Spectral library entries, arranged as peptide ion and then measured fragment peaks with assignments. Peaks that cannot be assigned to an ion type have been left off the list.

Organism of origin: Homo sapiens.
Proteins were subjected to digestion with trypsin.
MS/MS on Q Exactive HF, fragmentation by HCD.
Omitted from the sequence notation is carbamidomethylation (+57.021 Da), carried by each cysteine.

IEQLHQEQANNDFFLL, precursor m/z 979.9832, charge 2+
101.072	206	imm(Q)
110.072	149	imm(H)
120.081	999	imm(F)
215.140	87	a2+
243.135	212	b2+
245.187	205	y2+
344.121	178	NND internal
371.194	71	b3+
377.148	55	NDF internal
410.170	59	DFF internal
415.159	72	ANND internal
702.318	161	b12-NH3++
710.826	171	b12++
749.399	84	b6+
878.435	141	b7+
1006.496	210	b8+
1077.531	178	b9+
1420.645	81	b12+
Probability correct: 0.99